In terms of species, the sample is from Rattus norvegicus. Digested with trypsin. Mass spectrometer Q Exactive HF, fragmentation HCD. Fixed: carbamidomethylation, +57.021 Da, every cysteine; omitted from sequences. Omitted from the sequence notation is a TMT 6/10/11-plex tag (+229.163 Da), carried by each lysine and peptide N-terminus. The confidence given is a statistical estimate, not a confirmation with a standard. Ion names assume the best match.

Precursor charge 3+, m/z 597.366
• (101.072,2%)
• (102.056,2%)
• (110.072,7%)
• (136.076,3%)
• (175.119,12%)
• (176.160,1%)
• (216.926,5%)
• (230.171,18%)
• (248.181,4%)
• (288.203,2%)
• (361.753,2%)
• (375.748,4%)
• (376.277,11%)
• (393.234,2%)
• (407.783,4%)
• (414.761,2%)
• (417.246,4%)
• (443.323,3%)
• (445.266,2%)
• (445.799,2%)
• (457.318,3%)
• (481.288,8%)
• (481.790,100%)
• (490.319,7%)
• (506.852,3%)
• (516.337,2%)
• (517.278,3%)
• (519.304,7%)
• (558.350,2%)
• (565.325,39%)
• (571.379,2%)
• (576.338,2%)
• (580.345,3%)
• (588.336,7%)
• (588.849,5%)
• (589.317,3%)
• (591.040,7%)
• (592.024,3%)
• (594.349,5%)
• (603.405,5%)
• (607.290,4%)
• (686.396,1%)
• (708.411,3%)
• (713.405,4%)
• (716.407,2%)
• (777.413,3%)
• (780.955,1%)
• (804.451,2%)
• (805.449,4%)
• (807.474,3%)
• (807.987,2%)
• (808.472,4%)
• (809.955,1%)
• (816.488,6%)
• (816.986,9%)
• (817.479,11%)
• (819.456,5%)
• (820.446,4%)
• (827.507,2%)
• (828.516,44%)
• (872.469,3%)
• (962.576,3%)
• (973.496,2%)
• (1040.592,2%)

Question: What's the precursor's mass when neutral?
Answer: 1789.076 Da, which is the difference m/z − 1.00728 multiplied by 3.

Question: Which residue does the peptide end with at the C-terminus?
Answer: Residue: lysine (K).

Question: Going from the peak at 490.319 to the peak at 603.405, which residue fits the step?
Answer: It works out to 113.086, which fits leucine or isoleucine (L/I) (residue mass 113.084).

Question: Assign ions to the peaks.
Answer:
376.277 y1 +K
490.319 y2 +N
603.405 y3 +I
828.516 y5 +PQ
414.761 y5 2+
1040.592 y7 +PD
393.234 b1 +Y
375.748 b2 2+ +K
962.576 b4 +PD
481.790 b4 2+
594.349 b6 2+ +PQ
101.072 imm(Q)
136.076 imm(Y)
230.171 whole tag

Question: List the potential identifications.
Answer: YKPDPQINK
ID confidence: 99%
Other candidates: none close

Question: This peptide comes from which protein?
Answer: Phosphatidylinositol-3-phosphatase SAC1 (Sacm1l, Q9ES21), residues 272 to 280.

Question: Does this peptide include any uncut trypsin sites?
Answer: Missed cleavages: none.